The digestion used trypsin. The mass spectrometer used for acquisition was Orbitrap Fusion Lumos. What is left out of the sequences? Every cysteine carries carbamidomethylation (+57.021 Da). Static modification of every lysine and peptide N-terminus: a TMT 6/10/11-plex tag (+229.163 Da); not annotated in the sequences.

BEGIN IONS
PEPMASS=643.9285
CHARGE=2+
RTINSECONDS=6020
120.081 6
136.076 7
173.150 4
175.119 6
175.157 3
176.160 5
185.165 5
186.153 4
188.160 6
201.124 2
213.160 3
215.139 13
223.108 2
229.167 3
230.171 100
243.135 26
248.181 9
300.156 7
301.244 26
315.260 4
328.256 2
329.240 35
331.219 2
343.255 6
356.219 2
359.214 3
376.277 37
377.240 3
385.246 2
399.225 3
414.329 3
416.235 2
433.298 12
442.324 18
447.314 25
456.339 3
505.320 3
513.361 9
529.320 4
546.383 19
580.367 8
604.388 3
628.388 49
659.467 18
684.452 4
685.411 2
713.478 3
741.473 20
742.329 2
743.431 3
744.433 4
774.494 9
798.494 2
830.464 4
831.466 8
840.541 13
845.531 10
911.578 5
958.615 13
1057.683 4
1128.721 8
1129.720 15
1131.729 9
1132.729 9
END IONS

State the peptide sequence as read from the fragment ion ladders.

The precursor sits at m/z 643.9285 with charge 2+, so the neutral mass is 1285.842 Da.

In the y series, reading runs from the C-terminus and begins at water plus a proton (19.018):
y1 376.277: +357.259 = K(+229.16)
y2 447.314: +71.037 = A
y3 546.383: +99.069 = V
y4 659.467: +113.084 = L/I
y5 774.494: +115.027 = D
y6 845.531: +71.037 = A
y7 958.615: +113.084 = L/I
How far from the last y ion to MH+? 328.23 = V with the terminal +229.16

The b ladder begins at 1.007 (a proton) and is read from the N-terminus:
b1 329.240: +328.233 = V with the terminal +229.16
b2 442.324: +113.084 = L/I
b3 513.361: +71.037 = A
b4 628.388: +115.027 = D
b5 741.473: +113.085 = L/I
b6 840.541: +99.068 = V
b7 911.578: +71.037 = A
End of the b ladder to MH+ - H2O: 357.26 = K(+229.16)

The peptide in the match is VLADIVAK, at 1285.838 Da by calculation. The mass differences alone cannot distinguish L from I.

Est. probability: 0.99
Peak assignments: 230.171 -> cleaved tag; 628.388 -> b4; 376.277 -> y1; 329.240 -> b1; 301.244 -> a1; 447.314 -> y2; 741.473 -> b5; 546.383 -> y3; 442.324 -> b2; 659.467 -> y4; 958.615 -> y7; 840.541 -> b6; 845.531 -> y6; 513.361 -> b3; 774.494 -> y5; 300.156 -> int. LAD; 911.578 -> b7; 185.165 -> int. IV-CO; 713.478 -> a5; 414.329 -> a2; 213.160 -> int. IV; 399.225 -> int. ADIV